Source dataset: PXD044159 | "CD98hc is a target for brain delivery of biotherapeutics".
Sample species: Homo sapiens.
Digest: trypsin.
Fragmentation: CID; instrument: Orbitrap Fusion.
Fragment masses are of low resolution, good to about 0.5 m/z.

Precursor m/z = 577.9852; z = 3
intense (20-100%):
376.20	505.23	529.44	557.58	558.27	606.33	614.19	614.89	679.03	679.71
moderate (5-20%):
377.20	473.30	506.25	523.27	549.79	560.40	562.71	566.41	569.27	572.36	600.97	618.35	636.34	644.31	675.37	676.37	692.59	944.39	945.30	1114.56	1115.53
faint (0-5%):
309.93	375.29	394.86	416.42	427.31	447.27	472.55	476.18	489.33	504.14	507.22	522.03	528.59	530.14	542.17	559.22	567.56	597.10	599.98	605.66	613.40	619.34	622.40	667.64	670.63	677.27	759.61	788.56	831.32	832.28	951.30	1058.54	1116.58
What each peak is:
376.20	y1
505.23	y2
618.35	y3
675.37	y4
788.56	y5
394.86	y5^2+
831.32	b4
944.39	b5
529.44	b6^2+
1114.56	b7
558.27	b7^2+
614.19	b8^2+
679.03	b9^2+
572.36	precursor-18^3+
377.20	y1 13C
506.25	y2 13C
Leading candidate: (+229.16)-DYYC(+57.02)ILGIEK(+229.16) (prob. 99%)
Modified residues: a TMT 6/10/11-plex tag on the N-terminus, carbamidomethylation on C4 and a TMT 6/10/11-plex tag on K10
Formula: C74[13C]8H128N14[15N]2O22S
Share of listed intensity explained: 42%
Backbone bonds with an ion: 6 of 9
Protein: DnaJ homolog subfamily B member 4 (DNAJB4, Q9UDY4)
Protein's organism: Homo sapiens
Residues whose order the peaks leave open: D1-C4